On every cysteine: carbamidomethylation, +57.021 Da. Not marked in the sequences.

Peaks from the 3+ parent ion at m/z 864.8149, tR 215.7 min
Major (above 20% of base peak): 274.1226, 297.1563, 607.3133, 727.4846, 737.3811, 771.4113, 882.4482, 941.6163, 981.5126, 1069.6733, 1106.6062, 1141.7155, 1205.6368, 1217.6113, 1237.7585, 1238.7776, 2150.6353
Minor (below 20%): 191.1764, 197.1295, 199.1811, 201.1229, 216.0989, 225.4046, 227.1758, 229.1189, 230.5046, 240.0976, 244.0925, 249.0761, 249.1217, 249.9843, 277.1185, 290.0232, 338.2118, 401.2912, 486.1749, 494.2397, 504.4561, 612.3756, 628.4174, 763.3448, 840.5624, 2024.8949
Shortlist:
1. NEIHLFQVLTCPAQTLVNLLLR [99%]
Molecular formula: C117H194N32O32S
Calculated monoisotopic mass: 2591.4258 Da
Backbone bonds with an ion: 12 of 21
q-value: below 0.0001
Residues whose order the peaks leave open: N1-E2, I3-H4, F6-Q7, L9-C11, P12-A13, N18-L19, L20-R22
Annotated peaks: {"LL-CO internal": 199.18, "a2": 216.10, "LL internal": 227.18, "b2": 244.09, "PAQ internal": 297.16, "y3": 401.29, "b4": 494.24, "b5": 607.31, "y5": 628.42, "y6": 727.48, "y7": 840.56, "b7": 882.45, "y8": 941.62, "b8": 981.51, "y9": 1069.67, "y11": 1237.76}

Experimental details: The biological material was derived from Schistosoma mansoni. The sample: material: male head; time: adult, 45 days after mouse infection; sex: male. The proteins were cleaved with trypsin.